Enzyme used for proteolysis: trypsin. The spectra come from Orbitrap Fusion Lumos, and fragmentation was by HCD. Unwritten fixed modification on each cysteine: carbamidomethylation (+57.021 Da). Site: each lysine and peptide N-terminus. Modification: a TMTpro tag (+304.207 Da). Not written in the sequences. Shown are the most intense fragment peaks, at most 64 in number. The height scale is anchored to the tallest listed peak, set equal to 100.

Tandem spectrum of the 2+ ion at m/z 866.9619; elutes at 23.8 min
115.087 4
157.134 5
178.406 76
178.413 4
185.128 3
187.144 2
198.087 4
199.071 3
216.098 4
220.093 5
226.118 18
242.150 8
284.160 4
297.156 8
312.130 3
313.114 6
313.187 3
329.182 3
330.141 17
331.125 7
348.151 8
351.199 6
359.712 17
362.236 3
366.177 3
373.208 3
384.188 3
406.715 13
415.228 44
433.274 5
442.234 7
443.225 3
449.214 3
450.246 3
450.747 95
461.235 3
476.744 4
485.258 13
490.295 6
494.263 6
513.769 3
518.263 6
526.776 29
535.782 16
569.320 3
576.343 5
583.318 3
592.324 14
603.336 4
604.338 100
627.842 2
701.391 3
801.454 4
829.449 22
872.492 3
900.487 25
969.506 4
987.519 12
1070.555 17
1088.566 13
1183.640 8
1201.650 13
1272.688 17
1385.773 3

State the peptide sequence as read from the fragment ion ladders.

Taking the precursor at m/z 866.9619 with its charge of 2+, we get a neutral mass of 1731.909 Da.

y ions in order from the C-terminus, measured from water plus a proton (19.018):
y2 220.093: +201.075 = a gap that could be N + S
y3 348.151: +128.058 = Q
y4 461.235: +113.084 = L/I
What is left from the last y ion to MH+: 1271.68 = a gap of unknown composition

b fragments, read from the N-terminus, starting with one proton (1.007):
b1 362.236: +361.229 = G with the terminal +304.21
b2 433.274: +71.038 = A
b3 490.295: +57.021 = G
b4 604.338: +114.043 = N
b5 701.391: +97.053 = P
b6 829.449: +128.058 = Q
b7 900.487: +71.038 = A
b8 987.519: +87.032 = S
b9 1088.566: +101.047 = T
b10 1201.650: +113.084 = L/I
b11 1272.688: +71.038 = A
b12 1385.773: +113.085 = L/I
The whole peptide (MH+ - H2O) lies 329.13 above the last b ion, matching a gap of unknown composition

Together the steps give GAGNPQASTLALQ[201.075], with each open stretch written as its mass. I and L are not distinguished.

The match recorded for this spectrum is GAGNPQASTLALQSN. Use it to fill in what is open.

201.075: SN, 201.075 by calculation
The whole peptide comes to 1731.908 Da, against 1731.909 measured.

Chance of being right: 99%
Assignments: y(2) = 220.093, y(3) = 348.151, y(4) = 461.235, b(1) = 362.236, b(2) = 433.274, b(3) = 490.295, b(4) = 604.338, b(5) = 701.391, b(6) = 829.449, b(7) = 900.487, b(8) = 987.519, b(9) = 1088.566, b(10) = 1201.650, b(11) = 1272.688, b(12) = 1385.773, y(3)-H2O = 330.141, y(3)-NH3 = 331.125, y(4)-H2O = 443.225, b(8)-H2O = 969.506, b(9)-H2O = 1070.555, b(10)-H2O = 1183.640, a(4) = 576.343, a(6) = 801.454, a(7) = 872.492, internal PQA = 297.156, internal ALQ = 313.187, internal LQS = 329.182, internal ASTL = 373.208, internal PQAS = 384.188